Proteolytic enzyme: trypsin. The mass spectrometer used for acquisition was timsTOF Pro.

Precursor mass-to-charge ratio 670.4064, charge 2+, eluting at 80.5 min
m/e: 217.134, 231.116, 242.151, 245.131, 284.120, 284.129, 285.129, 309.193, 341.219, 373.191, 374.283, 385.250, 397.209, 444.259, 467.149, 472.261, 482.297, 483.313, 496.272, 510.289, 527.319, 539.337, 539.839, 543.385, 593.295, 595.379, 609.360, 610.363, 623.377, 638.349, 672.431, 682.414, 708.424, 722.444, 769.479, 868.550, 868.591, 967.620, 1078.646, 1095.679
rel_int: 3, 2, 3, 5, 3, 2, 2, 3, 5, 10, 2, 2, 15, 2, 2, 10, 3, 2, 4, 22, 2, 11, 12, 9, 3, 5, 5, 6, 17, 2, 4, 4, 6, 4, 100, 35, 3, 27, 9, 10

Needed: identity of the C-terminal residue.
K, lysine.

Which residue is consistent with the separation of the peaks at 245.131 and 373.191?
Measured gap 128.060 versus residue mass 128.059: a match to glutamine (Q).

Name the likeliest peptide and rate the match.
MLQVVPEGLLIK
Conf.: 99%
Not ruled out: none

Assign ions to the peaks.
217.13,a2
242.15,int. LQ
245.13,b2
341.22,int. LQV
373.19,b3
385.25,y7^2
397.21,int. PEGL
472.26,b4
510.29,int. PEGLL
539.34,y10-H2O^2
539.84,y10-H2O^2 M+1
543.39,y5
623.38,int. PEGLLI
672.43,y6
769.48,y7
868.55,y8
967.62,y9
1078.65,y10-NH3
1095.68,y10

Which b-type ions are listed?
b2, b3 and b4.

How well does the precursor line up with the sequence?
Error +2.8 ppm vs. calculated m/z 670.4045.

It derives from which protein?
Complement C3-like (LOC116042833, A0A8C9X3F2, Sander lucioperca), residues 927 to 938.

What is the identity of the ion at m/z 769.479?
Assignment for m/z 769.479: y7, i.e. the last 7 residues (PEGLLIK), charge 1+.